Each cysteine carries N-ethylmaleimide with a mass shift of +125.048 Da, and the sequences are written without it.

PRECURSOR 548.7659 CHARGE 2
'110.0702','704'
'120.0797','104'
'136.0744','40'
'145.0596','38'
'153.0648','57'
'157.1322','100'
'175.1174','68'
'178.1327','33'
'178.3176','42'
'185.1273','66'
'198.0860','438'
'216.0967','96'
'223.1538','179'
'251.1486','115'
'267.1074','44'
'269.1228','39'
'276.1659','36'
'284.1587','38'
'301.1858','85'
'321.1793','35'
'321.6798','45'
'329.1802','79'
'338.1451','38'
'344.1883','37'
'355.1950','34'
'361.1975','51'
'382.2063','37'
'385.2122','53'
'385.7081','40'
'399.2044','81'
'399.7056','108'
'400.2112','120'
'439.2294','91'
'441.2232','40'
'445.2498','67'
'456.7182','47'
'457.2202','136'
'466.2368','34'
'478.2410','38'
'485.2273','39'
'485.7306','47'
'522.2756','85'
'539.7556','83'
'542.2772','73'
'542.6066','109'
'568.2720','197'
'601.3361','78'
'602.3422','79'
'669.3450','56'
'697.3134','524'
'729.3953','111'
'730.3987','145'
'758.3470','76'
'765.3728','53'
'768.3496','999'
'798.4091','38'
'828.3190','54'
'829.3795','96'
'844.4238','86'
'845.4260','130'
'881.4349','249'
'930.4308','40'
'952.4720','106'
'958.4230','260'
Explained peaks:
175.12 y1
276.17 y2
439.23 y3
568.27 y4
697.31 y5
768.35 y6
881.43 y7
441.22 y7^2
952.47 y8
145.06 b2
216.10 b3
329.18 b4
198.09 b3-18
382.21 b5-18
301.19 a4
539.76 parent-18^2
157.13 internal AL-28
185.13 internal AL
136.07 imm(Y)
Ranked matches:
#1 GSALAEEYTR (prob. 99%)
Formula: C46H73N13O18
Calculated mass: 1095.5197 Da
Error: -2.2 ppm
Matched intensity: 46%
Bond coverage: 8 of 9
Precursor neutral mass: 1095.517 Da

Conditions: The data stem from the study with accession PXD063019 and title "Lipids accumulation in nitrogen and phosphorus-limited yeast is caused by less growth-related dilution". Species in the dataset: Yarrowia lipolytica and Rhodotorula toruloides. Experimental condition: strain: IFO0880; material: cells; method: label-free data-dependent acquisition, Orbitrap Fusion Lumos. The proteins were cleaved with trypsin. The data were collected using HCD fragmentation.